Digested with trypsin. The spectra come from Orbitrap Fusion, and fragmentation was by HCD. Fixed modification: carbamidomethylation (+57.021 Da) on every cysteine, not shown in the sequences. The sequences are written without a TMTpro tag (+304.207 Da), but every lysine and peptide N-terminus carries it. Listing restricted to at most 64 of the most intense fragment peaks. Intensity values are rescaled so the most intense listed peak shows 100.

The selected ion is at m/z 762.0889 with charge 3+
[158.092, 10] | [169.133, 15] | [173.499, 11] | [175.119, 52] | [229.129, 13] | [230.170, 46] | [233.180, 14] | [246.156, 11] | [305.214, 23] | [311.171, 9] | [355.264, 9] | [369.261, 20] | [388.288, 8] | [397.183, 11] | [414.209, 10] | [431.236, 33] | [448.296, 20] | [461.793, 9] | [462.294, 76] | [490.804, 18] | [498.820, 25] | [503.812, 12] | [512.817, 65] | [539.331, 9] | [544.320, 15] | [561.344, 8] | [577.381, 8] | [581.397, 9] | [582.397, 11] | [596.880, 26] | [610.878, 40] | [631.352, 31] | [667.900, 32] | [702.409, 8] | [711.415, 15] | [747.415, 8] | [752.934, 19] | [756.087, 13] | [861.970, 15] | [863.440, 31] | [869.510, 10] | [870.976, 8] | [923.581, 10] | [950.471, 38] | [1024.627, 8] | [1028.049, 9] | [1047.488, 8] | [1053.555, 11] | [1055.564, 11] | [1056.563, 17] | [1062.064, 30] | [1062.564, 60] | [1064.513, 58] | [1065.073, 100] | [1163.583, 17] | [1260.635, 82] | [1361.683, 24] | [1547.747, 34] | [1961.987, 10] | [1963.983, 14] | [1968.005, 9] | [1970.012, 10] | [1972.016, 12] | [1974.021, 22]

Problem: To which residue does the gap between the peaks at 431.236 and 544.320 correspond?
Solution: gap=113.084; residue=leucine or isoleucine (L/I); residue mass=113.084

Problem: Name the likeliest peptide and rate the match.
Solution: KGETPVNSTMSIGQAR
Estimated confidence: near certain, 99%

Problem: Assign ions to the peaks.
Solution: y1 +R 175.119 | y2 +A 246.156 | y4 +GQ 431.236 | y5 +I 544.320 | y6 +S 631.352 | y8 +TM 863.440 | y9 +S 950.471 | y10 +N 1064.513 | y11 +V 1163.583 | y12 +P 1260.635 | y13 +T 1361.683 | y15 +GE 1547.747 | b1++ +K 369.261 | b3 +GE 923.581 | b3++ 462.294 | b4 +T 1024.627 | b4++ 512.817 | b5++ +P 561.344 | b6++ +V 610.878 | b7++ +N 667.900 | b8++ +S 711.415 | b11++ +TMS 870.976 | y1-NH3 158.092 | y2-NH3 229.129 | y4-NH3 414.209 | y10-NH3 1047.488 | b4-H2O++ 503.812 | b8-H2O++ 702.409 | b9-H2O++ 752.934 | b11-H2O++ 861.970 | precursor-H2O+++ 756.087 | int(PVN) 311.171 | tag ion 305.214

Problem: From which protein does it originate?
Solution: Guanine nucleotide-binding protein subunit gamma (Gng3, A6HZV1), residues 2 to 17.

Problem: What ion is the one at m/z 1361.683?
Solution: m/z 1361.683 is y13: the last 13 residues (TPVNSTMSIGQAR), charge 1+.

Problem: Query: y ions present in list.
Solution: y1, y2, y4, y5, y6, y8, y9, y10, y11, y12, y13 and y15.

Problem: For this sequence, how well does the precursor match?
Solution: A theoretical m/z of 762.0907 puts the error at -2.3 ppm.